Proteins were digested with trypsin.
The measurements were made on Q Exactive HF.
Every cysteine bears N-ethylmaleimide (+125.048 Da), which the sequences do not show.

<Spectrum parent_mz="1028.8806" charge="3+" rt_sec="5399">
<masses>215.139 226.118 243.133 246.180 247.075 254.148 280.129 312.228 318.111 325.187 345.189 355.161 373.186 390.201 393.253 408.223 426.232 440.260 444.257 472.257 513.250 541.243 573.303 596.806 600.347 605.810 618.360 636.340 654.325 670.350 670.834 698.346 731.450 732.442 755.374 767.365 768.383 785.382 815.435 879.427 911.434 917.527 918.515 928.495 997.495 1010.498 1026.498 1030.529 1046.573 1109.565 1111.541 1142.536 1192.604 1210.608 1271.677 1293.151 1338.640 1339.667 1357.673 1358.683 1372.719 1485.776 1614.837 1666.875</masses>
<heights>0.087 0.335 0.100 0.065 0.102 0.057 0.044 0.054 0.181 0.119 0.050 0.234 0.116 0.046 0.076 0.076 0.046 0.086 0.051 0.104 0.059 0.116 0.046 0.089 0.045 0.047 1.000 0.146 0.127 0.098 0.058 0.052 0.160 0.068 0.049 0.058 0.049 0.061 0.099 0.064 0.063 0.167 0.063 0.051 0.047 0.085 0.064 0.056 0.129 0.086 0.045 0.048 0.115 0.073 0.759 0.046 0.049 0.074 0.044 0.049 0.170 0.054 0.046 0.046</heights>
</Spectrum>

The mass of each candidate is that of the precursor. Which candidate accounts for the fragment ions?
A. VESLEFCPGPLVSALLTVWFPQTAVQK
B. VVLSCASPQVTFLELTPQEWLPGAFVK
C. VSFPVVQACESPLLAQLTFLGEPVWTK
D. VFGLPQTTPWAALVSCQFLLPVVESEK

The answer is B.

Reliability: 99%
Peak identities:
215.139 int(LT)
226.118 int(PQ)
243.133 int(LE)
246.180 y(2)
312.228 b(3)
325.187 int(PQV)
355.161 int(PQE)
373.186 int(PGAF)
390.201 int(FLE)
393.253 y(3)
426.232 int(PQVT)
472.257 int(PGAFV)
541.243 int(PQEW)
573.303 int(PQVTF)
618.360 y(6)
636.340 y(11)++
654.325 int(PQEWL)
698.346 b(6)
731.450 y(7)
767.365 b(7)-H2O
785.382 b(7)
917.527 y(8)
1010.498 b(9)
1046.573 y(9)
1109.565 b(10)
1192.604 b(11)-H2O
1210.608 b(11)
1271.677 y(11)
1339.667 b(12)-H2O
1357.673 b(12)
1358.683 b(12) isotope
1372.719 y(12)
1614.837 y(14)